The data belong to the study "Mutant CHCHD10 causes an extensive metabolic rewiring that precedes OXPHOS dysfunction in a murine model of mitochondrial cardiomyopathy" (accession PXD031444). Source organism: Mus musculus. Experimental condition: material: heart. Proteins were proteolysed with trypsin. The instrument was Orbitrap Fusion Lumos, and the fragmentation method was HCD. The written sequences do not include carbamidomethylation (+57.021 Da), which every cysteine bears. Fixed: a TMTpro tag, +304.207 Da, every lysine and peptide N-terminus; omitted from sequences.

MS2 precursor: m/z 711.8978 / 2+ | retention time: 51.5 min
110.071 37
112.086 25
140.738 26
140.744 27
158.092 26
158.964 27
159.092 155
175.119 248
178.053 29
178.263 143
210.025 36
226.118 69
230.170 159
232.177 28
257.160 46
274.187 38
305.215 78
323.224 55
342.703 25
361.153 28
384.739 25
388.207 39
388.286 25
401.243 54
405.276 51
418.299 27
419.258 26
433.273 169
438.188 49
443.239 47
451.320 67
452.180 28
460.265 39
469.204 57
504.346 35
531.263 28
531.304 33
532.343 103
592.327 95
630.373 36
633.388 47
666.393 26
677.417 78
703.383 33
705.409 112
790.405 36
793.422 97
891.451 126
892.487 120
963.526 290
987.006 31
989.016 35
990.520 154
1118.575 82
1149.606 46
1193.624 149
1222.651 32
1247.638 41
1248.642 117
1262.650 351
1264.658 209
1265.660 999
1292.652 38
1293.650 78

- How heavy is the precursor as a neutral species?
  1421.781 Da, obtained as 2 × (m/z − 1.00728).

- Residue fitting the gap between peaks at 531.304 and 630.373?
  The match is valine (V): gap 99.069, residue mass 99.068.

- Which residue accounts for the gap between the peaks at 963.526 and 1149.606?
  Spacing 186.080 -> tryptophan (W), residue mass 186.079.

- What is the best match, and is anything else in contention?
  {"QVTCVAWVR": "almost certain"}

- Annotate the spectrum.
  imm(R-NH3) (112.086); y1-NH3 (158.092); imm(W) (159.092); y1 (175.119); y2-NH3 (257.160); y2 (274.187); tag ion (305.215); int. VTC (361.153); a1 (405.276); b1 (433.273); y3-NH3 (443.239); y3 (460.265); a2 (504.346); y4 (531.304); b2 (532.343); y5 (630.373); b3 (633.388); parent-NH3^2 (703.383); y6 (790.405); b4 (793.422); y7 (891.451); b5 (892.487); b6 (963.526); y8 (990.520); b7 (1149.606)

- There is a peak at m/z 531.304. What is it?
  For m/z 531.304, the assignment is y4: the last 4 residues (AWVR), charge 1+.

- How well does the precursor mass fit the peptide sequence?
  Against the calculated m/z of 711.8960, the error is +2.6 ppm.

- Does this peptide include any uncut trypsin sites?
  There are none.

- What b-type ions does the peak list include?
  b1, b2, b3, b4, b5, b6 and b7.